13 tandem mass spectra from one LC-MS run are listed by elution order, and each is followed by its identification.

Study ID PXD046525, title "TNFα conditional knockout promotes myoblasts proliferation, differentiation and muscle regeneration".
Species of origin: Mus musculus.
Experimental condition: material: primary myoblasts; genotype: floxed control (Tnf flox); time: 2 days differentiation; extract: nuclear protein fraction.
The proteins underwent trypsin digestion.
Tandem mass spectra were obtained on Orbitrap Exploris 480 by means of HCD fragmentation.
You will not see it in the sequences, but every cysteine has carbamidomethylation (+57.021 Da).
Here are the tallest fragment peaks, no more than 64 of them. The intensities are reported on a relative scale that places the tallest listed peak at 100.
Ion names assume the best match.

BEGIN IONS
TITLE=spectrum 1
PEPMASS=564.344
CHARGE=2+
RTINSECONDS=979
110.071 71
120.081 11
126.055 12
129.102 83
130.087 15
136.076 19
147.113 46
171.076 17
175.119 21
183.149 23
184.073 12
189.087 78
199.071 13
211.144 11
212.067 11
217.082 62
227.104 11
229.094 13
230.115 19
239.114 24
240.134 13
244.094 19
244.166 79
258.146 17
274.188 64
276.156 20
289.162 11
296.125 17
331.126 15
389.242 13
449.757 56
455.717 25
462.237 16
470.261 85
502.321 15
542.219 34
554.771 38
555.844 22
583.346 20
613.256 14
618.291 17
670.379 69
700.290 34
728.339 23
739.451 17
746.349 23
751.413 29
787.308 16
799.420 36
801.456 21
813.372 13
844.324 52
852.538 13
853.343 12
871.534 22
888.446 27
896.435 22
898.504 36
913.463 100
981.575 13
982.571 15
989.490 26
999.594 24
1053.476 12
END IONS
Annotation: y1-18 at 129.102, y1 at 147.113, y8 at 999.594, parent-17^2+ at 555.844, y7 at 871.534, y2 at 276.156, b6 at 739.451, y2-18 at 258.146, y1-17 at 130.087, y8-17 at 982.571, y4 at 502.321, b7 at 852.538, b8 at 981.575, y3 at 389.242, b2-17 at 240.134
Rank 1: KQQQILLEK
Match probability: 90%
Chemical formula: C50H90N14O15 | Matched intensity: 19%
Likely interfering peptide: SENESLPEPK, 2+, precursor 565.27. Ions: b2 at 217.082, y2 at 244.166, b3 at 331.126, y4 at 470.261, y5 at 583.346, y6 at 670.379, y7 at 799.420, y8 at 913.463

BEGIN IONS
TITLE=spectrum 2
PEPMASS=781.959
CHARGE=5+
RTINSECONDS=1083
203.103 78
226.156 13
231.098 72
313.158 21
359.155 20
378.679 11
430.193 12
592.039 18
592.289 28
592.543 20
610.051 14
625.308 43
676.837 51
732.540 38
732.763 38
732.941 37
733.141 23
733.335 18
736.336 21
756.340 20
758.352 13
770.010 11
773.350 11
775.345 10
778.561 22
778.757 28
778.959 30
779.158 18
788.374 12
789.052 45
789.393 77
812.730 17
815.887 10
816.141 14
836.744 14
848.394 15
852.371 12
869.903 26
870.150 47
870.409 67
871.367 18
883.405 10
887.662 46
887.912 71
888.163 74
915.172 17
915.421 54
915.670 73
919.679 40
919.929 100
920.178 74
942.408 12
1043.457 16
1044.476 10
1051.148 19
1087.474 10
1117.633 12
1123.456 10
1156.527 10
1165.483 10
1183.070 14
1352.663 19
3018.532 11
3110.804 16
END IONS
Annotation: a2 at 203.103, y21^3+ isotope at 789.393, b2 at 231.098, y12^2+ at 676.837, y21^3+ at 789.052, y5 at 625.308, parent-17^5+ 2nd isotope at 778.959, parent-17^5+ isotope at 778.757, parent-17^5+ at 778.561, y5^2+ at 313.158, b3 at 359.155, y6 at 756.340, y12 at 1352.663, y7 at 871.367, parent-17^5+ 3rd isotope at 779.158, y22^3+ at 812.730, y9 at 1043.457, y21^2+ at 1183.070, y8 at 942.408, b4 at 430.193, y6^2+ at 378.679, y28^3+ at 1044.476, y10 at 1156.527
Rank 1: TEQASEEHEQETAAPEHEGTHPKPVLTADMPHSER
Match probability: 90%
Chemical formula: C162H249N49O62S | Matched intensity: 36%

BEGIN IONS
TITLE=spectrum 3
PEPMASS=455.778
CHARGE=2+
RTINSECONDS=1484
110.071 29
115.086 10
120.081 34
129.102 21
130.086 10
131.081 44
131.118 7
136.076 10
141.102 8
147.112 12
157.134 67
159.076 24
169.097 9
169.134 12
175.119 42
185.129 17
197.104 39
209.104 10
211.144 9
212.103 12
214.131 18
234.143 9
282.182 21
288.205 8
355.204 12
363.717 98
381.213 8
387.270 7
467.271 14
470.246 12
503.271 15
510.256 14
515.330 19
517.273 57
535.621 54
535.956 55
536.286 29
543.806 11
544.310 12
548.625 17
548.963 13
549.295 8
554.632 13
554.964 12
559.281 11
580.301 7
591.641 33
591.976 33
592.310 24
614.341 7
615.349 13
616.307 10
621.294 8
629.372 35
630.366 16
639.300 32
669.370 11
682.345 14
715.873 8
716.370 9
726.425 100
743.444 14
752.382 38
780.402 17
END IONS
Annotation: y6 at 726.425, y6^2+ at 363.717, a2 at 157.134, y1 at 175.119, y5 at 629.372, b3 at 282.182, y4 at 515.330, b2 at 185.129, y6-17^2+ at 355.204, y2 at 288.205, y3 at 387.270
Rank 1: AIPNQVIR
Match probability: 99%
Chemical formula: C40H71N13O11 | Matched intensity: 30%
Likely interfering peptide: SALEEFSK, 2+, precursor 455.73. Ions: y1 at 147.112, b2 at 159.076, y2 at 234.143, y3 at 381.213, y4 at 510.256, y5 at 639.300, y6 at 752.382

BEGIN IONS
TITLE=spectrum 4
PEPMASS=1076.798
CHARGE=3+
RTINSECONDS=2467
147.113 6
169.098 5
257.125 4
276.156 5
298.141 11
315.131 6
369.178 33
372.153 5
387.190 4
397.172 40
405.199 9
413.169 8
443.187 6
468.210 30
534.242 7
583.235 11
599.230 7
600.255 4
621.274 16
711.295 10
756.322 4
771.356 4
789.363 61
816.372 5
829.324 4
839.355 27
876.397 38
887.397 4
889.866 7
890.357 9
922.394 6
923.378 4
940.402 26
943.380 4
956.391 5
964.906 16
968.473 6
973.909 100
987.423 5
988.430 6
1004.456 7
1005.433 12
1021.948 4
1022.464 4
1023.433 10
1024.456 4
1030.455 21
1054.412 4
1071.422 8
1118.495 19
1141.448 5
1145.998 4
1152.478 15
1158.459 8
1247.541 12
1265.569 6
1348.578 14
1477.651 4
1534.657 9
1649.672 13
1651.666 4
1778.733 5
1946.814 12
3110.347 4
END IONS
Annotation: y7 at 789.363, b4 at 397.172, y8 at 876.397, a4 at 369.178, b5 at 468.210, b8 at 839.355, b9 at 940.402, y10 at 1118.495, y18-17^2+ at 964.906, y5 at 621.274, b11-18 at 1152.478, y12 at 1348.578, y11 at 1247.541, int. PAE at 298.141, b6 at 583.235, b7 at 711.295, b10-18 at 1023.433, y14 at 1534.657, y3 at 405.199, y4 at 534.242, y9 at 1004.456, b9-18 at 922.394, int. ADQQ at 443.187, y9-17 isotope at 988.430, y1 at 147.113, int. ADQ at 315.131, b12-18 at 1265.569, int. PA at 169.098, int. DQQ at 372.153, y9-17 at 987.423, y2 at 276.156, b9-17 at 923.378, int. QQ at 257.125, y7-18 at 771.356, y3-18 at 387.190
Rank 1: (-17.03)-QADVADQQTTELPAENGETENQSPASEEEK
Match probability: 90%
Chemical formula: C130H202N36O60 | Matched intensity: 64%

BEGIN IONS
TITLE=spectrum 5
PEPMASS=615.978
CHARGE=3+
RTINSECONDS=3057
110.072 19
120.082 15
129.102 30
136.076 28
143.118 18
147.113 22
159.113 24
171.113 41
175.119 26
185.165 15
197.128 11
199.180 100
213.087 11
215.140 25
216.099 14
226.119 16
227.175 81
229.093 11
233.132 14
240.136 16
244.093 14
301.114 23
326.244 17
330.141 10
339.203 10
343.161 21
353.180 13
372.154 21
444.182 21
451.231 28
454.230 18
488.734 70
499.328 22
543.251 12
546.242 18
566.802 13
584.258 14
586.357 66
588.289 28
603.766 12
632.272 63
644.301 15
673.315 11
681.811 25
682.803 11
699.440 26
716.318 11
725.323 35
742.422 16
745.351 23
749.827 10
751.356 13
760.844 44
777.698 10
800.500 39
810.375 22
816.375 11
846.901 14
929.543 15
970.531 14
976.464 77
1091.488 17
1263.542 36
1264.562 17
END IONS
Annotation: a2 at 199.180, b2 at 227.175, y7 at 976.464, y7^2+ at 488.734, y10^2+ at 632.272, y13^2+ at 760.844, int. VA at 171.113, y10 at 1263.542, y12^2+ at 725.323, y3 at 451.231, y4 at 588.289, Y immonium at 136.076, y1 at 175.119, y11^2+ at 681.811, y14^2+ at 810.375, H immonium at 110.072, int. VA-28 at 143.118, y8^2+ at 546.242, b3 at 326.244, y8 at 1091.488, y3^2+ at 226.119, F immonium at 120.082, y5 at 751.356, y9^2+ at 603.766, y12-18^2+ at 716.318, int. DP at 213.087
Rank 1: LLVASVGDDPQYHFER
Match probability: 99%
Chemical formula: C83H124N22O26 | Matched intensity: 56%

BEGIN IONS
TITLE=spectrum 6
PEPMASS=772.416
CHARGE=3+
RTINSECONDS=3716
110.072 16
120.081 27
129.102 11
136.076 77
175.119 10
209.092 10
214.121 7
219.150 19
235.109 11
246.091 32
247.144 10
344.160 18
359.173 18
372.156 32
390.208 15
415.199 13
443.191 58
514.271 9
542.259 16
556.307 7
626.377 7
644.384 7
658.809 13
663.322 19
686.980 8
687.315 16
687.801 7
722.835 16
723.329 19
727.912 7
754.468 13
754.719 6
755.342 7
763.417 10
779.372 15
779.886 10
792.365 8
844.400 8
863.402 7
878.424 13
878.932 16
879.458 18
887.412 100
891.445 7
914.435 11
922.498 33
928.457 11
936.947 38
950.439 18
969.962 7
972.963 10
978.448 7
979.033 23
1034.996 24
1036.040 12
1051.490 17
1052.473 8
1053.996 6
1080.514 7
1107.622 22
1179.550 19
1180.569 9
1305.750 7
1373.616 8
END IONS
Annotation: y17^2+ at 922.498, b2 at 246.091, y18^2+ at 979.033, y10 at 1107.622, b3 at 359.173, b5-17 at 542.259, H immonium at 110.072, y1 at 175.119, b8-17 at 844.400, y13^2+ at 727.912
Rank 1: MNILSSQSPLHPSTLNAVIHR
Match probability: 90%
Chemical formula: C100H167N31O30S | Matched intensity: 17%

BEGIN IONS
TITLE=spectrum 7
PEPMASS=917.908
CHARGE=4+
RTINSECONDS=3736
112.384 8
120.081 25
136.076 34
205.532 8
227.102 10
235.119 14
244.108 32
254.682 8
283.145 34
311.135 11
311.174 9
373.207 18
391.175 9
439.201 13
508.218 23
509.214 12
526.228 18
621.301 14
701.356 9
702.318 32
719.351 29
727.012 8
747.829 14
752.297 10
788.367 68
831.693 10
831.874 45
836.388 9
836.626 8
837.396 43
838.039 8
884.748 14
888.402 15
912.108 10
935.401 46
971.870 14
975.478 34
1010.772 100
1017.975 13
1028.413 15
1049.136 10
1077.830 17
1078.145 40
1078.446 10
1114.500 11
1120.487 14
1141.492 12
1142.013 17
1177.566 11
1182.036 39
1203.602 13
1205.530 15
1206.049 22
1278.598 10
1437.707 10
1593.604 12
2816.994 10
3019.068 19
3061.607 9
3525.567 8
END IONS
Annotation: y24^3+ at 1010.772, y22^3+ at 935.401, y8 at 975.478, Y immonium at 136.076, a2 at 283.145, y12^2+ at 719.351, F immonium at 120.081, b4-18 at 508.218, b4 at 526.228, y3 at 373.207, y19^2+ at 1205.530, b5-18 at 621.301, b3 at 439.201, y10 at 1203.602, b2 at 311.135, y12 at 1437.707
Rank 1: YFQSIPEPHCPHCNDYWPHDIPEVYNPEK
Match probability: 90%
Chemical formula: C167H226N42O49S2 | Matched intensity: 38%

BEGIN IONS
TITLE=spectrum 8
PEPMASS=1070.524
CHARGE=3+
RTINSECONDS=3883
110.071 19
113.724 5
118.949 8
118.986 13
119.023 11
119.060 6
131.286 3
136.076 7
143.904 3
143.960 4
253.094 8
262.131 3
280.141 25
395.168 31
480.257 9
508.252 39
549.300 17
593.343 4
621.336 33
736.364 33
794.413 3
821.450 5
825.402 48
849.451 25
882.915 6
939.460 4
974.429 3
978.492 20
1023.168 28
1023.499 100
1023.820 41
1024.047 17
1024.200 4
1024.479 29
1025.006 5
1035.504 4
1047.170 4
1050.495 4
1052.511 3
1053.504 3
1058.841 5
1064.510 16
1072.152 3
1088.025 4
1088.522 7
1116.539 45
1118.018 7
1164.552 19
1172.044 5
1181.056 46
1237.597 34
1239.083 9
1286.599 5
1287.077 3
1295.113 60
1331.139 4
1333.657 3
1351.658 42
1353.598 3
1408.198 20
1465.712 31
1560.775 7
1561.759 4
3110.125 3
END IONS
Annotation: y18^2+ at 1023.499, y23^2+ at 1295.113, y14^2+ at 825.402, y21^2+ at 1181.056, y20^2+ at 1116.539, y24^2+ at 1351.658, b5 at 508.252, y22^2+ at 1237.597, b7 at 736.364, b6 at 621.336, b4 at 395.168, y26^2+ at 1465.712, y27^3+ at 1023.168, b3 at 280.141, b8 at 849.451, b9 at 978.492, y25^2+ at 1408.198, H immonium at 110.071, b11 at 1164.552, y5 at 549.300, parent-18^3+ at 1064.510, a5 at 480.257, int. HD at 253.094, y19^2+ isotope at 1088.522, y15^2+ at 882.915, y21-18^2+ at 1172.044, y23-17^2+ at 1286.599, a8 at 821.450, y16^2+ at 939.460, a6 at 593.343, b10 at 1035.504, y19^2+ at 1088.025, b24^2+ at 1331.139, y12 at 1333.657, b3-18 at 262.131
Rank 1: AAHDLLDIEGEPALDCRPIQETTDSISSR
Match probability: 99%
Chemical formula: C133H217N39O51S | Matched intensity: 79%

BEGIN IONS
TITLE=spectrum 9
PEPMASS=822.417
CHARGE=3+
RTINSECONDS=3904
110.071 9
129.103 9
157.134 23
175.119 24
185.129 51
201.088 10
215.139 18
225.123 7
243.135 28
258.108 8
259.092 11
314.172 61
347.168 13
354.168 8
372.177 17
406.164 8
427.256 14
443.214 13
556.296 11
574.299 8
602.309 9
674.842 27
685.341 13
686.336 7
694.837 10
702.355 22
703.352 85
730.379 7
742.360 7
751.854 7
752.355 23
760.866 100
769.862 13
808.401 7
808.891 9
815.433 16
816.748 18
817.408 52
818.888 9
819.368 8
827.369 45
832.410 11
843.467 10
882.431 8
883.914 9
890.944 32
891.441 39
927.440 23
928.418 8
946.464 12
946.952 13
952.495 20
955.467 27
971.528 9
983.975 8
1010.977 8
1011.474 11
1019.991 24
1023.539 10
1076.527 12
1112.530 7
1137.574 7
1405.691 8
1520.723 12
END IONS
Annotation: y1 at 175.119, parent-17^3+ at 816.748, y7 at 843.467, y8 at 971.528, H immonium at 110.071, y18^2+ at 1112.530, y6 at 730.379
Rank 1: KLSFHNLQEEMHQLQGQLER
Match probability: 85%
Other candidates: none of these (confidence 15%)
Chemical formula: C106H169N33O33S | Matched intensity: 7%

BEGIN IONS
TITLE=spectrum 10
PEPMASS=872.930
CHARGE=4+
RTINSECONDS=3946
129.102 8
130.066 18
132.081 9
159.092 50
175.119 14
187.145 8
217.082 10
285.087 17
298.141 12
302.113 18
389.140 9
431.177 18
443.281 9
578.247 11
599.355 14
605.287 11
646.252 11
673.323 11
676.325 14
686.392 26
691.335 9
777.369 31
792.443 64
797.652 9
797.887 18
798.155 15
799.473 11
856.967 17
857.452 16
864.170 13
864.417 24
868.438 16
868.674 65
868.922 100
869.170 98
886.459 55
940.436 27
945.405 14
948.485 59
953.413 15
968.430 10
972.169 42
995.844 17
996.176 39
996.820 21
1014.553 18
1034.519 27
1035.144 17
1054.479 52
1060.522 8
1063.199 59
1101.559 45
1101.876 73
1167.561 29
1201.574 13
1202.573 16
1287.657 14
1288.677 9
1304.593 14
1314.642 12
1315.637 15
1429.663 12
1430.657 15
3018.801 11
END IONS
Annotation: parent-17^4+ isotope at 868.922, parent-17^4+ 2nd isotope at 869.170, parent-17^4+ at 868.674, y14^2+ at 792.443, y24^3+ at 948.485, y28^3+ at 1063.199, y23^3+ at 886.459, W immonium at 159.092, y25^3+ at 972.169, y26^3+ isotope at 996.176, b2 at 302.113, y26^3+ at 995.844, y15^2+ at 856.967, parent-18^4+ at 868.438, b16^2+ at 953.413, y1 at 175.119, b6 at 646.252, b3 at 389.140, y28^4+ at 797.652
Rank 1: WDSDAAWGMDRVEEKEPEVTISSIRPISER
Match probability: 90%
Chemical formula: C150H234N42O52S | Matched intensity: 48%

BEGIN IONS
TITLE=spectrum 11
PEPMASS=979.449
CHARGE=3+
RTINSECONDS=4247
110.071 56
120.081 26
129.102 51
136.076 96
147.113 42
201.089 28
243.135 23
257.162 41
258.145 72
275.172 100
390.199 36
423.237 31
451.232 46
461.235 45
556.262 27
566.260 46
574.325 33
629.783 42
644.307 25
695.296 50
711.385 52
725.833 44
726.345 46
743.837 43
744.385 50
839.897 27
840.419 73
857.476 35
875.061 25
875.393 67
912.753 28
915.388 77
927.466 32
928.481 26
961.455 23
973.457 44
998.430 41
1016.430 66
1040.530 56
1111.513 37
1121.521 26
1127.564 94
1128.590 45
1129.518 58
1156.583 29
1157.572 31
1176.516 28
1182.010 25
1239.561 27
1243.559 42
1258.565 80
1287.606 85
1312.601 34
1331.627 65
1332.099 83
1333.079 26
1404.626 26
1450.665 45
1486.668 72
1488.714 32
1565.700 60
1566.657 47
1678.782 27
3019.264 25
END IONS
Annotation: y2 at 275.172, Y immonium at 136.076, y10 at 1127.564, y11 at 1287.606, b11 at 1258.565, b8 at 915.388, y7 at 840.419, b13 at 1486.668, y2-17 at 258.145, y22^3+ isotope at 875.393, b9 at 1016.430, y13 at 1565.700, b10 at 1129.518, y9 at 1040.530, H immonium at 110.071, y6 at 711.385, y1-18 at 129.102, b6 at 695.296, b5 at 566.260, b4 at 451.232, y4 at 461.235, y12 at 1450.665, parent-18^3+ at 973.457, y12^2+ at 725.833, b13^2+ at 743.837, y1 at 147.113, y21^2+ at 1243.559, b11^2+ at 629.783, y2-18 at 257.162, b9-18 at 998.430, b10-18 at 1111.513, y3 at 390.199, y5 at 574.325, a4 at 423.237, y23^3+ at 912.753, b2 at 201.089, y14 at 1678.782, y14^2+ at 839.897, b10-18^2+ at 556.262, y19^2+ at 1121.521, y22^3+ at 875.061, y11^2+ at 644.307, b20^2+ at 1182.010, int. EL at 243.135
Rank 1: AELHDEGYTLELDYCSSLEHLADQK
Match probability: 99%
Chemical formula: C126H190N32O47S | Matched intensity: 75%

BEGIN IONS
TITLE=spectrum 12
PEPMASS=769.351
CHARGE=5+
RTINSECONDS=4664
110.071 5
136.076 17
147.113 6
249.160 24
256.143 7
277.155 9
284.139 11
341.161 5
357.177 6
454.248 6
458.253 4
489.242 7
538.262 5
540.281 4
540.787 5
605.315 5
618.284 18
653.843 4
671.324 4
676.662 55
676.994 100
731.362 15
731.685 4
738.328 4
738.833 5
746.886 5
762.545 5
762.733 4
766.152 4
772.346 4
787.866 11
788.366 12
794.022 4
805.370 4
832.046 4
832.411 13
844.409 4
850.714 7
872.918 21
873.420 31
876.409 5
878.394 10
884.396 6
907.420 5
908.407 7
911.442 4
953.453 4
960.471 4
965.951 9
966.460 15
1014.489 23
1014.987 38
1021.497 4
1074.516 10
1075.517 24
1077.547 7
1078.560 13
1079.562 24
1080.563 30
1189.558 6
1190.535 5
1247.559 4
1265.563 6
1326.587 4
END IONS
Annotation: y5 at 618.284, y6 at 731.362, y7 at 832.411, y14-17^2+ at 788.366, y14-18^2+ at 787.866, b21^3+ at 850.714, y4 at 489.242, b22^3+ at 884.396, y6-18^2+ at 357.177, b19^2+ at 1190.535, H immonium at 110.071, y20^3+ at 805.370, b19^3+ at 794.022, y8 at 960.471
Rank 1: NHSHLHCDIGEEIQQWHEELGTMTQTLEEQGR
Match probability: 90%
Chemical formula: C160H244N50O57S2 | Matched intensity: 16%

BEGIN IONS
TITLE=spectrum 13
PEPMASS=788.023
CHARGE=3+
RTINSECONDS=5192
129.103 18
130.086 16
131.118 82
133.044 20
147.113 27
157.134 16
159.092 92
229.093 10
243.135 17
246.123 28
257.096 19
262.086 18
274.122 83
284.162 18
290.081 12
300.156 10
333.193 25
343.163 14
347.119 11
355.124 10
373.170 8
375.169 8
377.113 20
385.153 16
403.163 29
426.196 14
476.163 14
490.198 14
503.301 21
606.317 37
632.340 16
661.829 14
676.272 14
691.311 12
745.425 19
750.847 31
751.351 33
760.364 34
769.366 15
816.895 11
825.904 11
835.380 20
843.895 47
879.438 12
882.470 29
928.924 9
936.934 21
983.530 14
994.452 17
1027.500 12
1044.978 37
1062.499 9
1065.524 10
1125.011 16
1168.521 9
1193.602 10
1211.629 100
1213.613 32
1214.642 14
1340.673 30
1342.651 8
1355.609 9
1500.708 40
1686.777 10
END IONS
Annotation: y10 at 1211.629, W immonium at 159.092, b2 at 274.122, y13^2+ at 843.895, y12 at 1500.708, y16^2+ at 1044.978, y10^2+ at 606.317, y12^2+ isotope at 751.351, y12^2+ at 750.847, y11 at 1340.673, int. TDW at 403.163, a2 at 246.123, y1 at 147.113, y2 at 333.193, y14^2+ at 936.934, y4 at 503.301, y13-17^2+ at 835.380, C(cam) immonium at 133.044, int. CTD at 377.113, y6 at 745.425, int. CT at 262.086, y1-18 at 129.103, int. LE at 243.135, y15^2+ at 994.452, y5 at 632.340, int. TDW-18 at 385.153, y1-17 at 130.086, b5 at 676.272, y8 at 983.530, y11-18^2+ at 661.829, int. WCE at 476.163, b4 at 490.198, int. CE at 290.081, int. WC at 347.119, y10-18 at 1193.602, y13 at 1686.777, int. LEG at 300.156, b3 at 375.169
Rank 1: LCTDWWCEPMTHLEGLWK
Match probability: 99%
Chemical formula: C107H152N26O29S3 | Matched intensity: 69%